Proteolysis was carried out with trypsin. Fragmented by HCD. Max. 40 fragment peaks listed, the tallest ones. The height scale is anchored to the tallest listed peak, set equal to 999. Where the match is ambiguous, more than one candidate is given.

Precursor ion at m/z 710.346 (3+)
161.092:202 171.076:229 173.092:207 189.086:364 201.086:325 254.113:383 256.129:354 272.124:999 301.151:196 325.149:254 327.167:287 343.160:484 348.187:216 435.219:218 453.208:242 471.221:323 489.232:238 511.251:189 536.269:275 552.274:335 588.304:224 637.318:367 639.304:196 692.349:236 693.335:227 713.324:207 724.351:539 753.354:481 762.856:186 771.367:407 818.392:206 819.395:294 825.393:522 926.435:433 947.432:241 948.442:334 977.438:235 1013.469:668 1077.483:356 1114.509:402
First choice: STTAGAVPSAATTSTTSTTSNSK - firm
PTMs: none
Molecular formula: C84H145N25O39
Monoisotopic mass: 2128.0131 Da
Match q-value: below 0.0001
Observed mass: 2128.016 Da
Fragment annotation:
y3	348.187
y4	435.219
y5	536.269
y6	637.318
y7	724.351
y8	825.393
y9	926.435
y10	1013.469
y11	1114.509
y16(2+)	771.367
b2	189.086
b6	489.232
b7	588.304
y16-NH3(2+)	762.856
b2-H2O	171.076
b3-H2O	272.124
b4-H2O	343.160
b6-H2O	471.221
a2	161.092
int(TA)	173.092
int(PSA)	256.129
int(TAGA)	301.151
int(PSAA)	327.167